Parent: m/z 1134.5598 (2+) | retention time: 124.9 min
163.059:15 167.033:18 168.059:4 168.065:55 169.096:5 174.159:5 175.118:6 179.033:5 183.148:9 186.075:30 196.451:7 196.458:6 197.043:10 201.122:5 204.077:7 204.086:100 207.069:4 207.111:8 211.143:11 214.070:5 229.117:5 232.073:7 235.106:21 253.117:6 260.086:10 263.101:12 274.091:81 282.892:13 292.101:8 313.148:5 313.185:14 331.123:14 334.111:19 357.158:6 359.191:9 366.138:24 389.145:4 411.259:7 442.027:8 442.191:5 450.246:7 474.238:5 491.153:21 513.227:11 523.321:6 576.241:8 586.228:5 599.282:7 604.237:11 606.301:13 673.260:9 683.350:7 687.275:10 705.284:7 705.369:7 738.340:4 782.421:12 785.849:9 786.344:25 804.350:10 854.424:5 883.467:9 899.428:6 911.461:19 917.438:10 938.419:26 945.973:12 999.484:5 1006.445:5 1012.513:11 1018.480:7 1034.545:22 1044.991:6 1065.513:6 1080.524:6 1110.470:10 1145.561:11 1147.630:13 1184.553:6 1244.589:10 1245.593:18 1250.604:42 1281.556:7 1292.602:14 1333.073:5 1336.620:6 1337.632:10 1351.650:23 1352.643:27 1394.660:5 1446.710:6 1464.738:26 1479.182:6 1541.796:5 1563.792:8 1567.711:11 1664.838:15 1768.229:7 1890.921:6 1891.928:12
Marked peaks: y2 +FS = 253.117; y8 = 938.419; y11 +PSK = 1250.604; y12 +T = 1351.650; y13 +L = 1464.738; y14 +V = 1563.792; y15 +T = 1664.838; b3 +SGD = 260.086; b4 +A = 331.123; b5 +C[+57.0215] = 491.153; b6 +I = 604.237; b7 +T = 705.284; b8 +V = 804.350; b9 +L = 917.438; b10 +T = 1018.480; y2-H2O = 235.106; y13-H2O = 1446.710; b6-H2O = 586.228; b7-H2O = 687.275; b8-H2O = 786.344; b9-H2O = 899.428; b12-H2O = 1184.553; b19-H2O^2 = 999.484; a6 = 576.241; internal PSK = 313.185; internal C[+57.0215]VE = 389.145; internal VLTP = 411.259; internal C[+57.0215]ITV = 474.238; internal PSKPL = 523.321; internal PLC[+57.0215]VE = 599.282; internal PSKPLC[+57.0215] = 683.350; y12 iso1 = 1352.643
Top candidate: SGDAC[+57.0215]ITVLTPSKPLC[+57.0215]VESFS [very likely, 90%]
Modifications: carbamidomethylation on C5 and carbamidomethylation on C16
Theoretical neutral mass: 2267.0814 Da
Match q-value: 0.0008
Protein: Elongation factor 1-alpha (LOC115578801, A0A671YY60)

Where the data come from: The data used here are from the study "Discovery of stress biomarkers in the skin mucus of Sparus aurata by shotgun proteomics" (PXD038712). The sample is from Sparus aurata. Recorded for this sample: material: skin mucus; treatment: hypoxia. Digestion protease: trypsin. Acquisition was done on Q Exactive.